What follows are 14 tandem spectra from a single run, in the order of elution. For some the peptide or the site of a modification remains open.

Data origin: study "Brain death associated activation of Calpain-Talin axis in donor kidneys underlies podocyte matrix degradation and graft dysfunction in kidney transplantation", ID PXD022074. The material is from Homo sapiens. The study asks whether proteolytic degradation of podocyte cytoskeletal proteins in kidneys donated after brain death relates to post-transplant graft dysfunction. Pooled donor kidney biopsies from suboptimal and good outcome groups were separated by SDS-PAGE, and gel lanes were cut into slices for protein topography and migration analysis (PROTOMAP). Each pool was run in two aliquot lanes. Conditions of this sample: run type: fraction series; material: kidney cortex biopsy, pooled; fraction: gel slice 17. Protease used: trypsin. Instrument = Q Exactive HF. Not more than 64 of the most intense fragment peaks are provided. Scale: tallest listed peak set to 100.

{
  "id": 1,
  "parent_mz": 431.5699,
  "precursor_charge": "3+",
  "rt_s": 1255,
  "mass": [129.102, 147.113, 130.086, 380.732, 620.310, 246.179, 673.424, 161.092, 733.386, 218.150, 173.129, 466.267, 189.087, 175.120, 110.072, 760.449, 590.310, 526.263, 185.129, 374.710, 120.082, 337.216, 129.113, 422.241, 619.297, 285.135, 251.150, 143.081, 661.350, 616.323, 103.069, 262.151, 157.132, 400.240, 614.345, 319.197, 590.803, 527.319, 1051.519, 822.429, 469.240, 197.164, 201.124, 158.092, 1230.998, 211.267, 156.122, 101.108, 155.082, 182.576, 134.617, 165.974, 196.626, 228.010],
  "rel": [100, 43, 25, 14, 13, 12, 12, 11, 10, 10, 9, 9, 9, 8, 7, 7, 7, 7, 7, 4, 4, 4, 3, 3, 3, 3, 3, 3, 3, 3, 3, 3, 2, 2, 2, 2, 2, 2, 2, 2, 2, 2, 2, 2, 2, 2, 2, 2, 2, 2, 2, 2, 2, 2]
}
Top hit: LKNDNNKFTAK
Match confidence: 0.99
Precursor mass error: -0.4 ppm | Cleavages seen: 7 of 10 | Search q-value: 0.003 | Species: Homo sapiens | Precursor neutral mass: 1291.688 Da | Stretches of unproven order: D4-K7
Ion assignments:
- y1-H2O+, 129.10
- y1+, 147.11
- y1-NH3+, 130.09
- y2+, 218.15
- y4+, 466.27
- y10++, 590.31
- y9++, 526.26
- immonium F, 120.08
- y3+, 319.20
- y9+, 1051.52
- y8++, 469.24
- y2-NH3+, 201.12
- immonium K, 101.11

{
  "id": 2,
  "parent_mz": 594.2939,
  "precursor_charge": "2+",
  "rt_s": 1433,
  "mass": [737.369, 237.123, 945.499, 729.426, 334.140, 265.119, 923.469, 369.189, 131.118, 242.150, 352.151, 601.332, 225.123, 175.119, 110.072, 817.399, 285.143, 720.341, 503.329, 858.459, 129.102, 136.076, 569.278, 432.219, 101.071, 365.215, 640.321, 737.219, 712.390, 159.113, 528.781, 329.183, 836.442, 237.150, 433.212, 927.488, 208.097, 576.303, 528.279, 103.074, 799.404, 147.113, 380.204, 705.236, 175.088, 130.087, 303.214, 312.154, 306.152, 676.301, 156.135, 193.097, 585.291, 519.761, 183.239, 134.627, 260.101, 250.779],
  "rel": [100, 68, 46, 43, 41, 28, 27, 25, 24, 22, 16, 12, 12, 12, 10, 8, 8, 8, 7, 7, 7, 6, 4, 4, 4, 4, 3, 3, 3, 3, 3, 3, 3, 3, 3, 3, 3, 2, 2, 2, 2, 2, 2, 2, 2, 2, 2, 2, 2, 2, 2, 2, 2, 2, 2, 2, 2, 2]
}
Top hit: TYSVPAHQER
Match confidence: 0.99
Precursor mass error: +0.1 ppm | Cleavages seen: 7 of 9 | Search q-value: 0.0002 | Species: Homo sapiens | Precursor neutral mass: 1186.573 Da | Stretches of unproven order: T1-Y2, Q8-E9
Ion assignments:
- y6+, 737.37
- a2+, 237.12
- b3-H2O+, 334.14
- b2+, 265.12
- y8+, 923.47
- y6++, 369.19
- b3+, 352.15
- y1+, 175.12
- immonium H, 110.07
- y6-NH3+, 720.34
- immonium Y, 136.08
- y4+, 569.28
- y3+, 432.22
- immonium Q, 101.07
- y5+, 640.32
- y7+, 836.44
- b4-H2O+, 433.21
- p-H2O++, 585.29
Probable co-eluting peptide: LQSEPESIRK [z=2] - y1+ 147.11, b2+ 242.15, y2+ 303.21, b3+ 329.18, y4+ 503.33, y6+ 729.43, y8+ 945.50

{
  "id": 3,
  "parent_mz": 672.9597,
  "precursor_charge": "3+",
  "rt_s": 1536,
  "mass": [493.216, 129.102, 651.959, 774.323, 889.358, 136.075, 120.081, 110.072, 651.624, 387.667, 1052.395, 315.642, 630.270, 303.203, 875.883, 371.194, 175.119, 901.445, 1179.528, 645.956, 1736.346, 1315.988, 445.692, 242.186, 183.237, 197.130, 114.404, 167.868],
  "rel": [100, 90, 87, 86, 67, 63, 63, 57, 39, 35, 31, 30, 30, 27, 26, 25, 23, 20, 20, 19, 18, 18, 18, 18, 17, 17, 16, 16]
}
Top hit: TTM[+15.9949]RPQSFYDGSHSC[+57.0215]AR
Match confidence: 0.90
Precursor mass error: -0.3 ppm | Cleavages seen: 5 of 16 | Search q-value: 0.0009 | Species: Homo sapiens | Precursor neutral mass: 2015.857 Da | Stretches of unproven order: T1-Y9, G11-S12, S14-A16
Ion assignments:
- y4+, 493.22
- p-CH4SO+++ isotope, 651.96
- y7+, 774.32
- y8+, 889.36
- immonium Y, 136.08
- immonium F, 120.08
- immonium H, 110.07
- p-CH4SO+++, 651.62
- y7++, 387.67
- y5++, 315.64
- y5+, 630.27
- y1+, 175.12
- b8-CH4SO+, 901.45

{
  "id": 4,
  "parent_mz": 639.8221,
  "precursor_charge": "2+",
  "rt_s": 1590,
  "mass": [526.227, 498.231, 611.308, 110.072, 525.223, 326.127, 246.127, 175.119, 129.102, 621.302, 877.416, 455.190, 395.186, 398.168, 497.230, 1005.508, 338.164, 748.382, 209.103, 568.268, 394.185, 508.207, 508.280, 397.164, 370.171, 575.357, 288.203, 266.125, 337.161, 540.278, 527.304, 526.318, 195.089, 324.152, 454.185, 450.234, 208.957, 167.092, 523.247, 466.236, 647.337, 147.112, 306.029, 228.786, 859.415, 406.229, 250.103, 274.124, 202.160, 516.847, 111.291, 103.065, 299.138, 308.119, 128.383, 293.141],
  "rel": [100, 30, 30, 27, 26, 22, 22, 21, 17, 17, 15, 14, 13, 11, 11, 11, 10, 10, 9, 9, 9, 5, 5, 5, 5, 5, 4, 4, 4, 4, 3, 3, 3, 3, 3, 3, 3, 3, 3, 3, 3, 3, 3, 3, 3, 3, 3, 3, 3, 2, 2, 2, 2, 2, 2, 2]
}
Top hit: C[+57.0215]LKETTEEIR
Match confidence: 0.99
Precursor mass error: +0.9 ppm | Cleavages seen: 6 of 9 | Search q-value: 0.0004 | Species: Homo sapiens | Precursor neutral mass: 1277.630 Da | Stretches of unproven order: C1-L2, T6-E8
Ion assignments:
- a2+, 246.13
- y1+, 175.12
- y7+, 877.42
- y8+, 1005.51
- y6+, 748.38
- y2+, 288.20
- y5+, 647.34
- y7-H2O+, 859.42
- b2+, 274.12

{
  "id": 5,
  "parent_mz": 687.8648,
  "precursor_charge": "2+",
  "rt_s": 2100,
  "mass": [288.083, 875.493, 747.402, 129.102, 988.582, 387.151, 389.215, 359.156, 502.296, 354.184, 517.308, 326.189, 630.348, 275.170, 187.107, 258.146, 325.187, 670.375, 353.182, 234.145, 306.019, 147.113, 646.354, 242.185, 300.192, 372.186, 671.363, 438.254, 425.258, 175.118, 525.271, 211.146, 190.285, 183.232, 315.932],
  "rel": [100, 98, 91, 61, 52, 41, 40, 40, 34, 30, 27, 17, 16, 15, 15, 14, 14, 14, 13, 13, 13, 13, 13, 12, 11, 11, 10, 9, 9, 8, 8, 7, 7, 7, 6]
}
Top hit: DGDVIKTEGATLR
Match confidence: 0.99
Precursor mass error: -0.0 ppm | Cleavages seen: 8 of 12 | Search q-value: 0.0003 | Species: Homo sapiens | Precursor neutral mass: 1373.715 Da | Stretches of unproven order: G2-D3, G9-L12
Ion assignments:
- b3+, 288.08
- y8+, 875.49
- y7+, 747.40
- y9+, 988.58
- b4+, 387.15
- a4+, 359.16
- y5+, 517.31
- y12++, 630.35
- y6+, 646.35
- IK internal, 242.19
- y8++, 438.25
- y1+, 175.12

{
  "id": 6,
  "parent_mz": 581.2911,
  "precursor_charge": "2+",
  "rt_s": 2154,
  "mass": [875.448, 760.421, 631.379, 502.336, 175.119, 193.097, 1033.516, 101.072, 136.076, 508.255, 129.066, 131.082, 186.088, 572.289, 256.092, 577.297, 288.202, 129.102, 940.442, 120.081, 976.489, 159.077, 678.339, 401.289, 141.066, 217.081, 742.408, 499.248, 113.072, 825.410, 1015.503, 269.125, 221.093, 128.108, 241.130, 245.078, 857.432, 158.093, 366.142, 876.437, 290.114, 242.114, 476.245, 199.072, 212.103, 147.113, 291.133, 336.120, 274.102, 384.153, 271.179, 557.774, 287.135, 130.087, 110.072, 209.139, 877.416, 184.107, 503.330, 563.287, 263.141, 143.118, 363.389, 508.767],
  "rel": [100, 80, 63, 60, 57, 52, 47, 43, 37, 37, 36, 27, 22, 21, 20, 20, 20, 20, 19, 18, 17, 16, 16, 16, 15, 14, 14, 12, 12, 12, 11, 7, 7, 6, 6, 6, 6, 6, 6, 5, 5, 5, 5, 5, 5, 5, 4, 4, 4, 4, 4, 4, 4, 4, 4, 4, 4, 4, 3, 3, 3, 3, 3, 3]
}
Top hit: GAGTDEETLIR
Match confidence: 0.99
Precursor mass error: +0.3 ppm | Cleavages seen: 9 of 10 | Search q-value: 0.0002 | Species: Homo sapiens | Precursor neutral mass: 1160.568 Da | Stretches of unproven order: G1-A2
Ion assignments:
- y7+, 875.45
- y6+, 760.42
- y5+, 631.38
- y4+, 502.34
- y1+, 175.12
- y9+, 1033.52
- a2+, 101.07
- y9-H2O++, 508.26
- b2+, 129.07
- GT-CO internal, 131.08
- b3+, 186.09
- p-H2O++, 572.29
- GTD-H2O internal, 256.09
- y2+, 288.20
- y8+, 976.49
- GT internal, 159.08
- y3+, 401.29
- GT-H2O internal, 141.07
- TD internal, 217.08
- y6-H2O+, 742.41
- y9-H2O+, 1015.50
- b4-H2O+, 269.13
- DE internal, 245.08
- y7-H2O+, 857.43
- a3+, 158.09
- TD-H2O internal, 199.07
- GTD internal, 274.10
- b5-H2O+, 384.15
- y2-NH3+, 271.18
- b4+, 287.14

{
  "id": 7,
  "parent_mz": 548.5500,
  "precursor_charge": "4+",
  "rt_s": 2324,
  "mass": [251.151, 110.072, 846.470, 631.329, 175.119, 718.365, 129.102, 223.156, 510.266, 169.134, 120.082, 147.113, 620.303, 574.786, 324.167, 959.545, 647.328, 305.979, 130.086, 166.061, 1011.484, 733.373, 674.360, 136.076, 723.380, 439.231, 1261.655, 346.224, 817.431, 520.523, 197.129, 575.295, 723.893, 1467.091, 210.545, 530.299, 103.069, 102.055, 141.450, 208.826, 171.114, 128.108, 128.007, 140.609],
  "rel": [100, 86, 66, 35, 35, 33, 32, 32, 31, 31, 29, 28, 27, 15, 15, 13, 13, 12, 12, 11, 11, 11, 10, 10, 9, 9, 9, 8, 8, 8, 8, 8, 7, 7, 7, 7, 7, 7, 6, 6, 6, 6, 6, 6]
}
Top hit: LHEVGRTEPELLVAHAYTR
Match confidence: 0.90
Precursor mass error: +7.4 ppm | Cleavages seen: 9 of 18 | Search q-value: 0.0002 | Species: Homo sapiens | Precursor neutral mass: 2190.171 Da | Stretches of unproven order: L1-H2, E3-E10, Y17-T18
Ion assignments:
- b2+, 251.15
- immonium H, 110.07
- b11++, 631.33
- y1+, 175.12
- y6+, 718.37
- a2+, 223.16
- y4+, 510.27
- b10++, 574.79
- y5++, 324.17
- y5+, 647.33
- immonium Y, 136.08
- y3+, 439.23
- b11+, 1261.66
- y7+, 817.43
- immonium E, 102.06
- VA internal, 171.11

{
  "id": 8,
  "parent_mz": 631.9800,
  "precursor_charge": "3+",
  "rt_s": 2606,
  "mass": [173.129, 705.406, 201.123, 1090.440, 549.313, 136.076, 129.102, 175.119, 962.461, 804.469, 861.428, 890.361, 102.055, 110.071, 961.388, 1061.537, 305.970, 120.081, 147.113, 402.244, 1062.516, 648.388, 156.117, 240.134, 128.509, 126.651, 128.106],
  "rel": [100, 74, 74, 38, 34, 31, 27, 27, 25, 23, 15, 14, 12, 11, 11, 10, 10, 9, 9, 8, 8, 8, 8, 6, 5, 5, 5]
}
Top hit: EREQMSEAEVGVFVQR
Match confidence: 0.90
Precursor mass error: +6.9 ppm | Cleavages seen: 8 of 15 | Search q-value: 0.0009 | Species: Homo sapiens | Precursor neutral mass: 1892.918 Da | Stretches of unproven order: E1-E7, V14-Q15
Ion assignments:
- y6+, 705.41
- b9+, 1090.44
- y4+, 549.31
- y1+, 175.12
- y7+, 804.47
- b7+, 890.36
- a1+, 102.06
- b8+, 961.39
- immonium F, 120.08
- y3+, 402.24
- y5+, 648.39

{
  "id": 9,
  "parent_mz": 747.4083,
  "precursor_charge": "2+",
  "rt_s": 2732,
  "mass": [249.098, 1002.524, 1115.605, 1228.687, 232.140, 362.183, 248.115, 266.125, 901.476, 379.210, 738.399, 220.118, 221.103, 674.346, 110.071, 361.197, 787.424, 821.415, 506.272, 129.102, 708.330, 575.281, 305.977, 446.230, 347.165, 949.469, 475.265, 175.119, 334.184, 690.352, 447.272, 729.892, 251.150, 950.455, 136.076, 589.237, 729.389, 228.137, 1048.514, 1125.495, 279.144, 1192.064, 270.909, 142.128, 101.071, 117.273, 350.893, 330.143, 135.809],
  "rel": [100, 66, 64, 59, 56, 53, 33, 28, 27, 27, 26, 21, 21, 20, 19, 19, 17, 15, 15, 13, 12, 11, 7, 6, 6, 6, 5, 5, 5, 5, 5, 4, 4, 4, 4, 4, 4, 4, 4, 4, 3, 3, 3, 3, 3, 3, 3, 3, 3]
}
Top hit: QHLLTNLVEVDGR
Match confidence: 0.99
Precursor mass error: +1.5 ppm | Cleavages seen: 11 of 12 | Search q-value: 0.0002 | Species: Homo sapiens | Precursor neutral mass: 1492.802 Da | Stretches of unproven order: Q1-H2
Ion assignments:
- b2-NH3+, 249.10
- y9+, 1002.52
- y10+, 1115.61
- y11+, 1228.69
- y2+, 232.14
- b3-NH3+, 362.18
- b2-H2O+, 248.12
- b2+, 266.13
- y8+, 901.48
- b3+, 379.21
- p-H2O++, 738.40
- y6+, 674.35
- immonium H, 110.07
- b3-H2O+, 361.20
- y7+, 787.42
- y5+, 575.28
- y4+, 446.23
- y3+, 347.17
- b4-NH3+, 475.27
- y1+, 175.12
- b6-NH3+, 690.35
- HL internal, 251.15
- a1+, 101.07
- y3-NH3+, 330.14

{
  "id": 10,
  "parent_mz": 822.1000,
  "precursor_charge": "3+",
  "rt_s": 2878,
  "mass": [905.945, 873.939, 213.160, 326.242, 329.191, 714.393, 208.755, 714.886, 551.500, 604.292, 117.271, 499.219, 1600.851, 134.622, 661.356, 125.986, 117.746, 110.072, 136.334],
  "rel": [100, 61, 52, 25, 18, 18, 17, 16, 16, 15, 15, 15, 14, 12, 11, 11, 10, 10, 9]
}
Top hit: LVLINTPPGDQEKGEM[+15.9949]GLGAVPGR
Match confidence: 0.60
Precursor neutral mass: 2463.278 Da
Ion assignments:
- y18++, 905.95
- y18-CH4SO++, 873.94
- b2+, 213.16
- b3+, 326.24
- y3+, 329.19

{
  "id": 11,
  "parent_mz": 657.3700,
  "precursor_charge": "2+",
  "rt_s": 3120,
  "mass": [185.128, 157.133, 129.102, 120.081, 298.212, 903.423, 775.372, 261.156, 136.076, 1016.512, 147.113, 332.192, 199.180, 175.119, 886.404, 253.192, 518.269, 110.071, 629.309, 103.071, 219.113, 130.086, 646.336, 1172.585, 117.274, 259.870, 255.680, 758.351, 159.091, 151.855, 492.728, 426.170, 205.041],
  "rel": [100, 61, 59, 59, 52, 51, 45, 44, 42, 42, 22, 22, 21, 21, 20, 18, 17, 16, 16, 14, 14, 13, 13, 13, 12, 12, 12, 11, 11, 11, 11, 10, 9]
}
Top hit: LALLQEQWAGGK
Match confidence: 0.90
Precursor mass error: +8.8 ppm | Cleavages seen: 9 of 11 | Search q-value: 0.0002 | Species: Homo sapiens | Precursor neutral mass: 1312.725 Da | Stretches of unproven order: L1-A2
Ion assignments:
- b2+, 185.13
- a2+, 157.13
- y1-H2O+, 129.10
- b3+, 298.21
- y8+, 903.42
- y7+, 775.37
- y3+, 261.16
- y9+, 1016.51
- y1+, 147.11
- y4+, 332.19
- y8-NH3+, 886.40
- y5+, 518.27
- y6-NH3+, 629.31
- y1-NH3+, 130.09
- y6+, 646.34
- y7-NH3+, 758.35
- immonium W, 159.09

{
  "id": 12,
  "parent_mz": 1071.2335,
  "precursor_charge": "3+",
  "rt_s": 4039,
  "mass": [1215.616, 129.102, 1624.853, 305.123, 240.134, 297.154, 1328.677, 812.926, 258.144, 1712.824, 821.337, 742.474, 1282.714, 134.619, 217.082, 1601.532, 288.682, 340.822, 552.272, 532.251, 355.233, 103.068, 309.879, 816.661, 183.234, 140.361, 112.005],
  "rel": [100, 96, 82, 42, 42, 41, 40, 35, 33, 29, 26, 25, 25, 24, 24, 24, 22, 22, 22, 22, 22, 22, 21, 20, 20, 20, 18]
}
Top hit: EKISALQSAGVVVSMSPAQLGTTIYKEFEK
Match confidence: 0.60
Precursor neutral mass: 3210.679 Da
Ion assignments:
- y10+, 1215.62
- y1-H2O+, 129.10
- y14+, 1624.85
- b2-H2O+, 240.13
- PAQ internal, 297.15
- y14++, 812.93
- b2+, 258.14
- b13+, 1282.71
- y4+, 552.27
- GVVV internal, 355.23

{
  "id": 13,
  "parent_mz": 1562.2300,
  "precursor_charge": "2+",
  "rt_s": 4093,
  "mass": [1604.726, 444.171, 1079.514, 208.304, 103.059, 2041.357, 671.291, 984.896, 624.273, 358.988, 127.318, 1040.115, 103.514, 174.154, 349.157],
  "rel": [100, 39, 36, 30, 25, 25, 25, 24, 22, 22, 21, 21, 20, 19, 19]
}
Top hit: NDVDVQIDQESYLPEDIAGGVEIYNGDR
Match confidence: 0.60
Precursor neutral mass: 3122.445 Da
Ion assignments:
- y15+, 1604.73
- b4+, 444.17
- y10+, 1079.51
- b6+, 671.29
- y5+, 624.27

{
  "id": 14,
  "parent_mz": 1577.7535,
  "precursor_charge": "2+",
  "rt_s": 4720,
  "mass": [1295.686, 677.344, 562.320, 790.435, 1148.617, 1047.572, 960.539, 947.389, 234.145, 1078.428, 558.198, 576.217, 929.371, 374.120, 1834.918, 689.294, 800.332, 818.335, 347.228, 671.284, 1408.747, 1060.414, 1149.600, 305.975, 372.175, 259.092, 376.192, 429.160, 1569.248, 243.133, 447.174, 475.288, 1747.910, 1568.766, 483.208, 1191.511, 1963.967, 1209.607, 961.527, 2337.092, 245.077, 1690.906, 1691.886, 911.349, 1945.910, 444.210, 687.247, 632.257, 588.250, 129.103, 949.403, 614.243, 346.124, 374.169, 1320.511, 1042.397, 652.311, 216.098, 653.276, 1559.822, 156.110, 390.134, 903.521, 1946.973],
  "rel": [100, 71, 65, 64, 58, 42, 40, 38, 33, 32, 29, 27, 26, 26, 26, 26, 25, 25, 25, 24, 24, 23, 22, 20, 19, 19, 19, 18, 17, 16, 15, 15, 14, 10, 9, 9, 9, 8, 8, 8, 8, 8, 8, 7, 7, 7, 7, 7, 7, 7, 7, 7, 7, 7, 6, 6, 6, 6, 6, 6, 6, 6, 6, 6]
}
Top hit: TTDEELEEMLESGNPAIFTSGIIDSQISK
Match confidence: 0.99
Precursor mass error: +0.4 ppm | Cleavages seen: 21 of 28 | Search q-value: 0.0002 | Species: Homo sapiens | Precursor neutral mass: 3153.492 Da | Stretches of unproven order: T1-E4, E11-S12, N14-A16, S28-K29
Ion assignments:
- y12+, 1295.69
- y6+, 677.34
- y5+, 562.32
- y7+, 790.44
- y11+, 1148.62
- y10+, 1047.57
- y9+, 960.54
- b8+, 947.39
- y2+, 234.15
- b9+, 1078.43
- b5-H2O+, 558.20
- b5+, 576.22
- b8-H2O+, 929.37
- DEE internal, 374.12
- b6+, 689.29
- b7-H2O+, 800.33
- b7+, 818.34
- y3+, 347.23
- b6-H2O+, 671.28
- y13+, 1408.75
- b9-H2O+, 1060.41
- EEL internal, 372.18
- EE internal, 259.09
- b4-H2O+, 429.16
- p-NH3++, 1569.25
- EL internal, 243.13
- b4+, 447.17
- y4+, 475.29
- y17+, 1747.91
- p-H2O++, 1568.77
- b10+, 1191.51
- y19+, 1963.97
- DE internal, 245.08
- y16+, 1690.91
- IDSQ internal, 444.21
- y1-H2O+, 129.10
- TDE internal, 346.12
- SQ internal, 216.10
- y15-NH3+, 1559.82
- EEM internal, 390.13
- y8+, 903.52
- y19-NH3+, 1946.97